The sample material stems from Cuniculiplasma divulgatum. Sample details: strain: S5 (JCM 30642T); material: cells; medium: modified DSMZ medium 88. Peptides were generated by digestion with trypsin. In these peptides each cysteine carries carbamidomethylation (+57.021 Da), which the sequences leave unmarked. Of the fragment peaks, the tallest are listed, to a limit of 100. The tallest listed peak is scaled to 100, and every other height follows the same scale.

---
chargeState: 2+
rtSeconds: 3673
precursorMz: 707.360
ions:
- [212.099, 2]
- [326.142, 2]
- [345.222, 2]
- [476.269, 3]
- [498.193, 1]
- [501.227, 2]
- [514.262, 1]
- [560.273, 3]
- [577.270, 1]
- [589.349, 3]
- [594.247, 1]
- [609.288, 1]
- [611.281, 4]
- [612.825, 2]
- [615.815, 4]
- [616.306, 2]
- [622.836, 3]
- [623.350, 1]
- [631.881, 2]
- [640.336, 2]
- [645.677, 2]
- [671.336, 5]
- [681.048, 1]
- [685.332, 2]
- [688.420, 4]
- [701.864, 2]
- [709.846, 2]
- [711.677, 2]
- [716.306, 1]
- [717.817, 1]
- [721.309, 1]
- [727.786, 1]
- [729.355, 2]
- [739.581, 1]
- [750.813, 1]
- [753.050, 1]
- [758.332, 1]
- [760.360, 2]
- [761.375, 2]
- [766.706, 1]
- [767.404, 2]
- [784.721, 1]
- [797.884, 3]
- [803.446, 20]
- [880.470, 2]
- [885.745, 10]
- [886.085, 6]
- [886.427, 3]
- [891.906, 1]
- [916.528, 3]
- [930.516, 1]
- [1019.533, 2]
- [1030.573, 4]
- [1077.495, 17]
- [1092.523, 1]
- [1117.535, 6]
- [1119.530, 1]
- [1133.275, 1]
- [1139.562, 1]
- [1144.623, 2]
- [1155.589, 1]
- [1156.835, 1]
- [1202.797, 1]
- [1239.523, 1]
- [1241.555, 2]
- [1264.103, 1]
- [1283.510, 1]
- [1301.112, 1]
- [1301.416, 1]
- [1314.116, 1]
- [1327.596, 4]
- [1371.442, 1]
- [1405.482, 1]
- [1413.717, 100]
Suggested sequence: GDPNNIDVIMGIR [very high, 99%]
Chemical formula: C59H100N18O20S | Theoretical neutral mass: 1412.7082 Da | Matched intensity: 52% | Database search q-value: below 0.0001 | Protein match: Uncharacterized protein (CPM_1139, A0A1N5UVZ9) | Residues the ladder does not order: G1-P3, G11-R13
Peak labels: 345.222 = y3, 476.269 = y4, 589.349 = y5, 688.420 = y6, 803.446 = y7, 916.528 = y8, 1030.573 = y9, 1144.623 = y10, 498.193 = b5, 611.281 = b6, 612.825 = y11-NH3++, 594.247 = b6-NH3, 1413.717 = parent